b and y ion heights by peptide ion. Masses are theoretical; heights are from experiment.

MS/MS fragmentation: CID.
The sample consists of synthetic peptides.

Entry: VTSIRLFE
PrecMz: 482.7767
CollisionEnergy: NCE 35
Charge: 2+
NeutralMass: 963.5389
x: [865.478,817.493,764.430,677.398,670.425,564.314,557.341,433.243,409.250,408.213,401.239,382.719,295.129,201.123,148.060]
intensity: [9.0,31.0,100.0,6.0,14.0,9.0,7.0,12.0,33.0,5.0,1.0,15.0,13.0,32.0,8.0]
label: ["y7","b7","y6","y5","b6","y4","b5","y7++","b7++","y3","b4","y6++","y2","b2","y1"]

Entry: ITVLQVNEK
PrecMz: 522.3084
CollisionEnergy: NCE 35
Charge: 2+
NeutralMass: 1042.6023
x: [930.525,897.504,829.478,768.461,730.409,654.419,617.325,555.350,489.267,465.766,427.292,415.243,390.198,314.207,276.155,215.139]
intensity: [15.9,4.8,100.0,3.2,63.5,12.7,47.6,7.9,22.2,7.9,14.3,19.0,22.2,9.5,3.2,25.4]
label: ["y8","b8","y7","b7","y6","b6","y5","b5","y4","y8++","b4","y7++","y3","b3","y2","b2"]

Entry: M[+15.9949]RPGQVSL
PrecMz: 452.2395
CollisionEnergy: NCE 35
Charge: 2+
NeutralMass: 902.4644
x: [772.377,756.436,685.345,600.335,586.277,446.261,386.692,378.722,343.176,318.202,304.144,293.642,219.134,132.102]
intensity: [12.0,1.0,70.0,52.0,26.0,4.0,100.0,4.0,16.0,12.0,40.0,1.0,44.0,3.0]
label: ["b7","y7","b6","y6","b5","y4","b7++","y7++","b6++","y3","b2","b5++","y2","y1"]

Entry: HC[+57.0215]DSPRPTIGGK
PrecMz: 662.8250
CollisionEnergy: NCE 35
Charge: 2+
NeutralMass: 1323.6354
x: [1187.584,1178.537,1121.516,1064.494,1027.553,951.410,912.526,825.494,753.310,728.441,597.209,594.296,589.772,572.340,561.261,532.751,514.280,500.156,476.209,475.287,456.767,413.124,374.240,298.097,261.156,204.134]
intensity: [30.0,5.0,4.0,8.0,64.0,3.0,74.0,32.0,15.0,2.0,5.0,100.0,16.0,18.0,9.0,5.0,2.0,9.0,3.0,1.0,6.0,32.0,4.0,30.0,7.0,1.0]
label: ["y11","b11","b10","b9","y10","b8","y9","y8","b6","y7","b5","y11++","b11++","y6","b10++","b9++","y10++","b4","b8++","y5","y9++","b3","y4","b2","y3","y2"]

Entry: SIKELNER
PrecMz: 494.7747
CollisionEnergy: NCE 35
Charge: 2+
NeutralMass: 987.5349
x: [814.430,788.426,660.331,571.345,531.289,458.261,451.259,418.204,394.717,343.198,329.218,304.162,201.123,175.119]
intensity: [1.0,28.0,48.0,2.0,22.0,10.0,5.0,8.0,100.0,3.0,3.0,2.0,4.0,3.0]
label: ["b7","y6","y5","b5","y4","b4","y7++","y3","y6++","b6++","b3","y2","b2","y1"]

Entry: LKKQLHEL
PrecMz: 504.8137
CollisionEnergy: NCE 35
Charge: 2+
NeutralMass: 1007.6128
x: [895.536,877.525,767.441,748.483,639.346,611.424,511.287,498.340,448.272,439.266,398.203,384.224,374.745,370.281,261.145,242.186]
intensity: [3.7,2.5,69.1,21.0,11.1,8.6,2.5,9.9,97.5,100.0,21.0,11.1,8.6,4.9,2.5,24.7]
label: ["y7","b7","y6","b6","y5","b5","y4","b4","y7++","b7++","y3","y6++","b6++","b3","y2","b2"]

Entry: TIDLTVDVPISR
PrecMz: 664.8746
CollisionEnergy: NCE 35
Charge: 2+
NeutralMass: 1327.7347
x: [1154.630,1114.610,1067.598,999.583,954.514,886.499,857.461,785.452,758.393,686.383,643.366,614.351,571.356,557.809,544.298,472.288,443.250,375.235,330.166,262.151,215.139]
intensity: [2.0,40.0,2.0,9.0,2.0,53.0,28.0,58.0,16.0,87.0,18.0,1.0,26.0,4.0,16.0,100.0,12.0,1.0,18.0,3.0,5.0]
label: ["b11","y10","b10","y9","b9","y8","b8","y7","b7","y6","b6","y11++","y5","y10++","b5","y4","b4","y3","b3","y2","b2"]

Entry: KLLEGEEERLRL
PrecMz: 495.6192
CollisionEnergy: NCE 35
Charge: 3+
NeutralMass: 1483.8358
x: [799.420,686.431,678.878,670.377,622.336,565.794,557.388,501.272,484.313,408.240,401.287,355.270,343.719,335.692,288.203,279.198,242.186]
intensity: [10.3,5.2,84.5,5.2,100.0,60.4,12.1,34.5,5.2,15.5,1.7,1.7,53.5,1.7,1.7,6.9,3.4]
label: ["b7","y5","y11++","b6","y10++","y9++","y4","y8++","b4","y6++","y3","b3","y5++","b6++","y2","y4++","b2"]

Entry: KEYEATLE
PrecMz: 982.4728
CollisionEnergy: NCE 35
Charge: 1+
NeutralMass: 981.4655
x: [854.378,835.420,725.335,722.336,621.288,550.251,433.229,421.208]
intensity: [1.0,100.0,6.0,19.0,17.0,9.0,2.0,4.0]
label: ["y7","b7","y6","b6","b5","b4","y4","b3"]

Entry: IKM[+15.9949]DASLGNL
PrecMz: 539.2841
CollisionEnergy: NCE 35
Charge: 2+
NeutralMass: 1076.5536
x: [964.477,946.466,836.382,832.423,775.402,689.346,662.318,575.286,574.320,504.249,503.282,482.742,473.737,416.715,416.250,389.222,388.205,303.166,246.145,242.186]
intensity: [14.3,14.3,23.2,26.8,64.3,5.4,28.6,60.7,10.7,30.3,50.0,28.6,100.0,12.5,33.9,5.4,3.6,21.4,12.5,12.5]
label: ["y9","b9","y8","b8","b7","y7","b6","b5","y6","b4","y5","y9++","b9++","b8++","y4","b3","b7++","y3","y2","b2"]

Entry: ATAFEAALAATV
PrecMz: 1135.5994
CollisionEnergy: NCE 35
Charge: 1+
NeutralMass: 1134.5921
x: [1018.520,917.473,846.436,775.398,745.409,662.314,616.366]
intensity: [100.0,91.0,68.0,26.0,8.0,7.0,1.0]
label: ["b11","b10","b9","b8","y8","b7","y7"]

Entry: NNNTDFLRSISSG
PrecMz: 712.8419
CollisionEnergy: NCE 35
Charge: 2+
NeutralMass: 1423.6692
x: [1262.612,1196.591,1175.580,1082.548,1062.496,981.500,975.464,866.473,819.363,719.405,675.326,655.820,631.810,606.321,588.294,559.211,541.777,531.752,491.254,488.236,450.219,444.184,363.187,343.136,250.103,229.093]
intensity: [5.0,16.0,100.0,21.0,13.0,30.0,36.0,28.0,15.0,20.0,28.0,16.0,93.0,59.0,33.0,16.0,9.0,12.0,2.0,6.0,10.0,12.0,1.0,6.0,20.0,7.0]
label: ["b11","y11","b10","y10","b9","y9","b8","y8","b7","y7","b12++","y12++","b11++","y6","b10++","b5","y10++","b9++","y9++","b8++","y5","b4","y4","b3","y3","b2"]

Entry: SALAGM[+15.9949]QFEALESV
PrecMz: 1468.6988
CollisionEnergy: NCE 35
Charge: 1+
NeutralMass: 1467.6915
x: [1381.667,1351.620,1310.630,1264.588,1197.546,1135.545,1126.509,1069.487,1022.461,951.424,922.452,822.381,794.393,675.313,547.254]
intensity: [2.0,51.0,6.0,100.0,7.0,74.0,6.0,3.0,37.0,24.0,11.0,13.0,2.0,4.0,1.0]
label: ["y13","b13","y12","b12","y11","b11","y10","y9","b10","b9","y8","b8","y7","b7","b6"]